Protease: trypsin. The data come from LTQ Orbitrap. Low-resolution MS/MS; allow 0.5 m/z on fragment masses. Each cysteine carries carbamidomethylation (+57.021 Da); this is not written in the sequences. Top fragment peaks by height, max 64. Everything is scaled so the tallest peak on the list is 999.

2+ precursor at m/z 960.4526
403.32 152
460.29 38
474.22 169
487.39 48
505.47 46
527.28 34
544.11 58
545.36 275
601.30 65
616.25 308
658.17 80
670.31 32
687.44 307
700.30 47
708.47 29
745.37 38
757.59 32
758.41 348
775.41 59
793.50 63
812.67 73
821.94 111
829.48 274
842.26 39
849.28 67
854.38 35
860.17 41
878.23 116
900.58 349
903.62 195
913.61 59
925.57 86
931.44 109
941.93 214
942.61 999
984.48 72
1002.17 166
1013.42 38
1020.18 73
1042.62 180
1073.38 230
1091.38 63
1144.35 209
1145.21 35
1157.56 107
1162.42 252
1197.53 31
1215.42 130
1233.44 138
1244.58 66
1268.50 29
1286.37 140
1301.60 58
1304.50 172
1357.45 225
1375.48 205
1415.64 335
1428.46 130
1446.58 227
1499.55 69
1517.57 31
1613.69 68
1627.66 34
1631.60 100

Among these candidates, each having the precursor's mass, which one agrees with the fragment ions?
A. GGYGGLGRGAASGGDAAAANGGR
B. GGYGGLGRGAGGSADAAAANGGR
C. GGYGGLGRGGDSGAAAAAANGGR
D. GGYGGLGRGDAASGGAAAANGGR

Answer: C
How many b and y ions does each candidate match? 20 for A, 20 for B, 25 for C and 20 for D.

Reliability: almost certain
Fragment assignments:
- y4, 403.32
- y5, 474.22
- y6, 545.36
- y7, 616.25
- y8, 687.44
- y9, 758.41
- y10, 829.48
- y17, 1415.64
- y17(2+), 708.47
- y19(2+), 793.50
- y20(2+), 821.94
- y21(2+), 903.62
- b9, 775.41
- b13, 1091.38
- b14, 1162.42
- b15, 1233.44
- b16, 1304.50
- b17, 1375.48
- b18, 1446.58
- b19, 1517.57
- b20, 1631.60
- y6-H2O, 527.28
- y8-NH3, 670.31
- b7-H2O, 544.11
- b8-H2O, 700.30
- b13-H2O, 1073.38
- b14-H2O, 1144.35
- b15-H2O, 1215.42
- b16-H2O, 1286.37
- b17-H2O, 1357.45
- b18-H2O, 1428.46
- b19-H2O, 1499.55
- b20-H2O, 1613.69
- b14-H2O isotope, 1145.21